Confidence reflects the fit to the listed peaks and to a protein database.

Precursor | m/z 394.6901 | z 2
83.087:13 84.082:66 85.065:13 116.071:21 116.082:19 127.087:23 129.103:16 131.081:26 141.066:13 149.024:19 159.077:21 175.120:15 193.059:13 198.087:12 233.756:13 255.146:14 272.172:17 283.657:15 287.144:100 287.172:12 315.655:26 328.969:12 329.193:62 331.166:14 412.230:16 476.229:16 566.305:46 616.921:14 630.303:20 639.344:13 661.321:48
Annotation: 175.12 y(1) +R, 272.17 y(2) +P, 329.19 y(3) +G, 476.23 y(4) +M(ox), 287.14 y(5)^2 +P, 630.30 y(6) +G, 315.66 y(6)^2, 159.08 b(2) +AS, 255.15 y(2)-NH3, 412.23 y(4)-CH4SO, 566.31 y(6)-CH4SO, 283.66 y(6)-CH4SO^2, 141.07 b(2)-H2O, 198.09 b(3)-H2O, 131.08 a(2)
Matches:
#1 ASGPM(ox)GPR: 85%
#2 ASGP(ox)MGPR: 15%
Same sequence; the site is what is uncertain.
Formula: C31H53N11O11S | Calculated mass: 787.3647 Da | Precursor error: +1.2 ppm | Intensity explained: 56% | Measured neutral mass: 787.366 Da | Termini: one end was not made by the enzyme | Order not shown by the fragments: A1-S2

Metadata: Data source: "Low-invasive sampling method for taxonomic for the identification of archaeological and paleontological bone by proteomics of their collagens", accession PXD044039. Recorded for this sample: material: bone. Protein cleavage by trypsin. Note that the instrument was Q Exactive Plus.